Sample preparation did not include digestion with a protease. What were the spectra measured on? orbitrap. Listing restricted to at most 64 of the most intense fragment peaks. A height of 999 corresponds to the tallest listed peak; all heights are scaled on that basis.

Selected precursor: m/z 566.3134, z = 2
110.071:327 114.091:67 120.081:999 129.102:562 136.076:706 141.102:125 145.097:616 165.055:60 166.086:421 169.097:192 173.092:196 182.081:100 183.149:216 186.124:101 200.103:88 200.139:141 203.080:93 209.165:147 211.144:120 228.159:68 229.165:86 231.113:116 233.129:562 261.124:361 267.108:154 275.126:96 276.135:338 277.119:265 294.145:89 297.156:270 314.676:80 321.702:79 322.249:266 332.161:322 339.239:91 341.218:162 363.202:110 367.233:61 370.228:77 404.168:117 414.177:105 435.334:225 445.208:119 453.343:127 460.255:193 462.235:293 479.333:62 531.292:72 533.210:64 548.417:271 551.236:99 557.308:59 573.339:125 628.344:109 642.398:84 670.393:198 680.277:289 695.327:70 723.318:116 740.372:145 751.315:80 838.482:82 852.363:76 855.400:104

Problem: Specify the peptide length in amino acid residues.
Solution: 10 residues in total.

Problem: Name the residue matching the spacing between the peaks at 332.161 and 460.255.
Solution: Observed difference: 128.094. Matching residue: lysine (K). Residue mass: 128.095.

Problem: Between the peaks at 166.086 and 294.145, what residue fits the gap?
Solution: It works out to 128.059, which fits glutamine (Q) (residue mass 128.059).

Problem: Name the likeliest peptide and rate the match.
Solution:
- PYAKPIPAQF: 0.99

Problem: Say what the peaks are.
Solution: F immonium 120.081, Y immonium 136.076, y1 166.086, a2 233.129, b2 261.124, y2-H2O 276.135, y2-NH3 277.119, y2 294.145, internal-PAQ 297.156, b3 332.161, internal-KPI 339.239, internal-YAK 363.202, y4-NH3 445.208, b4 460.255, y4 462.235, b5 557.308, a6 642.398, b6 670.393, b8 838.482

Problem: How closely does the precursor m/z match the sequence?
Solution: The calculated m/z is 566.3135, so the error is -0.2 ppm.

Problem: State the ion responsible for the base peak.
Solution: For m/z 120.081, the assignment is F immonium: the immonium ion of phenylalanine.

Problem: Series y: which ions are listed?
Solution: y1, y2 and y4.